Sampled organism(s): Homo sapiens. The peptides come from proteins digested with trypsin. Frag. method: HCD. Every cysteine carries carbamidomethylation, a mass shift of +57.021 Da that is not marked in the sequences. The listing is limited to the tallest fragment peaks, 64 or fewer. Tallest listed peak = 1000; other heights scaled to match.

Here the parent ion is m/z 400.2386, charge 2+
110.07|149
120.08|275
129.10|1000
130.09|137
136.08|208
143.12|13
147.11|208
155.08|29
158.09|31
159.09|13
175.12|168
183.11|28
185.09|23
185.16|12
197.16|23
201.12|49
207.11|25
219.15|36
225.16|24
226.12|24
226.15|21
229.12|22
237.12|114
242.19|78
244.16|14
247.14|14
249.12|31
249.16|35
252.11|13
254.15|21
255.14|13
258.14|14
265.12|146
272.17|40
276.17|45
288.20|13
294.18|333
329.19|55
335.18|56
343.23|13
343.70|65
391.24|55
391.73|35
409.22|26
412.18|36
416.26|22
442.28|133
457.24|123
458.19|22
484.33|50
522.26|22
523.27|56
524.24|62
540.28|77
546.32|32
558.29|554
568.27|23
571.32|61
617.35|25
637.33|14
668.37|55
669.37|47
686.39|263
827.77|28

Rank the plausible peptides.
LKTYFK
Certainty: very strong

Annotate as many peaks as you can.
120.08 imm F, 129.10 y1-H2O, 130.09 y1-NH3, 136.08 imm Y, 147.11 y1, 225.16 b2-NH3, 237.12 int(TY-CO), 242.19 b2, 265.12 int(TY), 276.17 y2-H2O, 294.18 y2, 335.18 y5-NH3^2, 343.23 b3, 343.70 y5^2, 391.24 parent-H2O^2, 412.18 int(TYF), 457.24 y3, 540.28 y4-H2O, 558.29 y4, 668.37 y5-H2O, 686.39 y5

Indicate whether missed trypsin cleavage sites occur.
Total missed: 1 (after K2).

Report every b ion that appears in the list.
b2 and b3.

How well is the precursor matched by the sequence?
m/z (calc) = 400.2393; error = -1.7 ppm.

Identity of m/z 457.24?
The peak at m/z 457.24 is the ion y3, which here means the last 3 residues (YFK), charge 1+.